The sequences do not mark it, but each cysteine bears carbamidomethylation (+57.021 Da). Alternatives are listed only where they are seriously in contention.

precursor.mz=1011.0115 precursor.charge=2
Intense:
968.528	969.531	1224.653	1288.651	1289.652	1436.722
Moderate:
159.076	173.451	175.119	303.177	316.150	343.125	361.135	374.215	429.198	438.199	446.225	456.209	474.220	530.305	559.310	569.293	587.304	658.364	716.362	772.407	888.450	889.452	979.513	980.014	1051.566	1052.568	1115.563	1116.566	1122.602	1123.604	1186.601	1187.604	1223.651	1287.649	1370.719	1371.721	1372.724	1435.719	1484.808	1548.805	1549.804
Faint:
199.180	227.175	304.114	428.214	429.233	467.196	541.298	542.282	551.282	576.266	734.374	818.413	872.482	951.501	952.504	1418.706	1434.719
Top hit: GTSDLLFTAM[+15.9949]PVNGAGVAQR
Match confidence: 99%
Lower-ranked matches: n/a
Modifications: oxidation on M10
Formula: C86H141N25O29S
Calculated monoisotopic mass: 2020.0048 Da
Precursor error: +1.8 ppm
Share of listed intensity explained: 44%
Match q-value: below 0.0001
Protein: Porin (SMUL_3013, A0AA86DZD5)
Precursor neutral mass: 2020.008 Da
Stretches of unproven order: G1-T2, S3-D4, P11-V12, G14-A15, G16-V17
Ion assignments:
- b(2), 159.076
- y(1), 175.119
- y(2), 303.177
- internal-TSD, 304.114
- internal-SDL, 316.150
- b(4)-H2O, 343.125
- b(4), 361.135
- y(3), 374.215
- internal-SDLL, 429.233
- a(5), 446.225
- b(5)-H2O, 456.209
- internal-FTAM[+15.9949], 467.196
- b(5), 474.220
- y(5), 530.305
- a(6), 559.310
- b(6)-H2O, 569.293
- b(6), 587.304
- y(7), 658.364
- b(7)-H2O, 716.362
- b(7), 734.374
- y(8), 772.407
- y(10)-NH3, 951.501
- y(10)-NH3 iso1, 952.504
- y(10), 968.528
- y(11)-CH4SO, 1051.566
- y(11), 1115.563
- y(12)-CH4SO, 1122.602
- y(12), 1186.601
- y(13)-CH4SO, 1223.651
- y(13), 1287.649
- y(14)-CH4SO, 1370.719
- y(14), 1434.719

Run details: Species listed for the study: Sulfurospirillum multivorans and Sulfurospirillum cavolei NBRC 109482. Proteomics of Sulfurospirillum multivorans and Sulfurospirillum cavolei to study fermentative hydrogen production. Cells were grown on pyruvate alone (fermentation) or pyruvate with fumarate as electron acceptor (respiration), and their proteomes were compared to identify the hydrogenase and enzymes involved in fermentation. Recorded for this sample: material: cells; extract: crude extract, short SDS gel cleanup. The sample was digested using trypsin. Tandem mass spectra were obtained on Orbitrap Fusion by means of HCD fragmentation.